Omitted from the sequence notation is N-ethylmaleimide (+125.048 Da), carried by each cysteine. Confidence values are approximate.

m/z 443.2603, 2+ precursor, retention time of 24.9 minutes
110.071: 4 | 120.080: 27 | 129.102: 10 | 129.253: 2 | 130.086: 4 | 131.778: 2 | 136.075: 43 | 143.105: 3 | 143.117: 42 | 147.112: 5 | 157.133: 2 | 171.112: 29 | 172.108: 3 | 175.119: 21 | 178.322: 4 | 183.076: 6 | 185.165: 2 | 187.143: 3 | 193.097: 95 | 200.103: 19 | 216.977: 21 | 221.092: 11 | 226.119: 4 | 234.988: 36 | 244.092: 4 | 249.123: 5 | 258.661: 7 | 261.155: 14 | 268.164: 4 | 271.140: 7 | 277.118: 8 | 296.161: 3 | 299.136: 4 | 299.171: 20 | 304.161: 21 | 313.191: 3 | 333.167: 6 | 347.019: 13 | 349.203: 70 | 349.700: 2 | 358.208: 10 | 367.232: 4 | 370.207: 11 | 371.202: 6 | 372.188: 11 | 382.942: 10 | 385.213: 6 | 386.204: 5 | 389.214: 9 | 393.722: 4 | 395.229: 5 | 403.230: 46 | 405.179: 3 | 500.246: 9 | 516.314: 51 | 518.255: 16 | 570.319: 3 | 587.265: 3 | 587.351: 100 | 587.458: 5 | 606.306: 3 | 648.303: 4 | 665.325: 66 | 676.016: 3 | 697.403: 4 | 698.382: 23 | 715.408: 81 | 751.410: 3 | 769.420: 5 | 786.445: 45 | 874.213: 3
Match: VAQAIVER (confidence 99%)
PTMs: none; Elemental formula: C38H68N12O12; Monoisotopic mass: 884.5080 Da; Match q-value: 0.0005
Peak assignments:
143.117 a2
171.112 b2
172.108 AQ-28 internal
175.119 y1
200.103 AQ internal
258.661 y4(2+)
271.140 AQA internal
299.171 b3
304.161 y2
349.203 y6-18(2+)
358.208 y6(2+)
370.207 b4
386.204 y3-17
393.722 y7(2+)
403.230 y3
516.314 y4
570.319 y5-17
587.351 y5
697.403 y6-18
698.382 y6-17
715.408 y6
769.420 y7-17
786.445 y7

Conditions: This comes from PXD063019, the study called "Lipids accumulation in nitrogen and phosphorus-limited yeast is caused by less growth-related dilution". Species listed for the study: Yarrowia lipolytica and Rhodotorula toruloides. Recorded for this sample: strain: IFO0880; material: cells; method: label-free data-dependent acquisition, Orbitrap Fusion Lumos. The digest was prepared with trypsin. Fragmentation was carried out by HCD.